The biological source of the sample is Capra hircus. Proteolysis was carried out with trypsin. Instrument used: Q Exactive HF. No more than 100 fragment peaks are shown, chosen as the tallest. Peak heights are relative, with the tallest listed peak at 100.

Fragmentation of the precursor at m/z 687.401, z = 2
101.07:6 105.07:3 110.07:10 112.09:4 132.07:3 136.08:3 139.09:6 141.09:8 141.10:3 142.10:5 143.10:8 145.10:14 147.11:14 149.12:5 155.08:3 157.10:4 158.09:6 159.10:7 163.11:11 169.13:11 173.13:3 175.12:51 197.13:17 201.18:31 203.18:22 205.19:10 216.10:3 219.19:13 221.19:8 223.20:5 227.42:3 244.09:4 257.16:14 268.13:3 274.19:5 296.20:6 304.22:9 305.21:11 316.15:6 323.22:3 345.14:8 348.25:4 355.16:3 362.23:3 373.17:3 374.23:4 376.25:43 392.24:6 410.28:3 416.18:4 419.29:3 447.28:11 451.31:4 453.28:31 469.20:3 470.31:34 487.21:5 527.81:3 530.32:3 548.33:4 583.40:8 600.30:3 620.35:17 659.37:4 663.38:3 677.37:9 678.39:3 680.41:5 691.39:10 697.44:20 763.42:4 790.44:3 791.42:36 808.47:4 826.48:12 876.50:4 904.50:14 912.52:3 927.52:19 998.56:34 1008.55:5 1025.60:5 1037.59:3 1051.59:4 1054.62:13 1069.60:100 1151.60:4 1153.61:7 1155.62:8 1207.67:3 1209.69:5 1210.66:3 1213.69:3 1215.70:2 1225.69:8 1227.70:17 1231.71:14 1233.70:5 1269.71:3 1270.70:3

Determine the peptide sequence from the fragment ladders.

The precursor has m/z 687.401 and charge 2+, which gives a neutral mass of 1372.787 Da.

Reading the y ions from the C-terminus, with water plus a proton (19.018) as the start:
y1 175.12: +156.10 = R
y2 274.19: +99.07 = V
y4 470.31: +196.12 = tentatively P + V, order unknown
y5 583.40: +113.09 = L/I
y6 697.44: +114.04 = N
y7 826.48: +129.04 = E
y8 927.52: +101.04 = T
y9 998.56: +71.04 = A
Delta (MH+ - last y): 375.23 = A with the terminal +304.21

b series, read from the N-terminus, starting from a proton (1.007):
b1 376.25: +375.24 = A with the terminal +304.21
b2 447.28: +71.03 = A
b3 548.33: +101.05 = T
b4 677.37: +129.04 = E
b5 791.42: +114.05 = N
b6 904.50: +113.08 = L/I

So far the sequence reads [iTRAQ8plex]-AATENL<gap 196.12>VR, with masses in place of the unread parts. L = Leu or Ile.

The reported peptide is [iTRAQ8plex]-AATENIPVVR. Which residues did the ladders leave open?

196.12 Da is PV, whose residues add up to 196.121.
The whole peptide comes to 1372.798 Da, against 1372.787 measured.

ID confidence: very high
Fragment matches:
175.12: y1 +R
274.19: y2 +V
470.31: y4 +PV
583.40: y5 +I
697.44: y6 +N
826.48: y7 +E
927.52: y8 +T
998.56: y9 +A
376.25: b1 +[iTRAQ8plex]-A
447.28: b2 +A
548.33: b3 +T
677.37: b4 +E
791.42: b5 +N
904.50: b6 +I
158.09: y1-NH3
257.16: y2-NH3
453.28: y4-NH3
680.41: y6-NH3
808.47: y7-H2O
530.32: b3-H2O
659.37: b4-H2O
348.25: a1
419.29: a2
763.42: a5
876.50: a6
678.39: p-H2O 2+
296.20: internal PVV
345.14: internal TEN
416.18: internal ATEN
112.09: Imm-R-NH3